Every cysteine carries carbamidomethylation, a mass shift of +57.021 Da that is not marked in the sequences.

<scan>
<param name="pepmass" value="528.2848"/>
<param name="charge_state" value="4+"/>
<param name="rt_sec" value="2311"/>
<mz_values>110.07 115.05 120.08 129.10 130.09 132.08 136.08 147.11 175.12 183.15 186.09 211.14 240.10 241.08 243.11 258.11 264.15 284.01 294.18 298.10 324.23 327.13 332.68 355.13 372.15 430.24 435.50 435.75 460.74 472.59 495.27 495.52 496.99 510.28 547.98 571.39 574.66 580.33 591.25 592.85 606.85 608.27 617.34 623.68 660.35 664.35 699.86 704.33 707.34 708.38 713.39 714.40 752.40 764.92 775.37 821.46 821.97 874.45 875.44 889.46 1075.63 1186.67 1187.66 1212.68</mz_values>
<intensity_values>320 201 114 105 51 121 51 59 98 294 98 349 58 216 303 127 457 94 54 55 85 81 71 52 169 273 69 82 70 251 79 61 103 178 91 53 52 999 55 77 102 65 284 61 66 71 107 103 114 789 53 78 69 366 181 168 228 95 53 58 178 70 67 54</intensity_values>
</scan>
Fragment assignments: 110.07 (imm H) | 115.05 (b2) | 175.12 (y1) | 183.15 (PL-CO internal) | 186.09 (GQ internal) | 211.14 (PL internal) | 240.10 (QE-H2O internal) | 243.11 (b3) | 258.11 (QE internal) | 264.15 (y5^2) | 324.23 (PLL internal) | 332.68 (y6^2) | 355.13 (b4-NH3) | 372.15 (b4) | 430.24 (y4) | 460.74 (y9^2) | 472.59 (y13^3) | 510.28 (y14^3) | 547.98 (y15^3) | 580.33 (y16^3) | 664.35 (y6) | 699.86 (y13-NH3^2) | 708.38 (y13^2) | 764.92 (y14^2) | 821.46 (y15^2) | 821.97 (y15^2 iso1) | 889.46 (b17^2)
Suggested sequence: GGQEPLLPLREAGQHPPSAR, 0.99
Mods: none
Molecular formula: C91H148N30O28
Precursor mass error: +1.0 ppm
From protein: Protein FAM167A (FAM167A, Q96KS9)
Position in protein: 77-96
Protein's organism: Homo sapiens
Neutral mass: 2109.110 Da

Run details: The biological source of the sample is Homo sapiens. The digesting enzyme was trypsin. Fragmentation = HCD.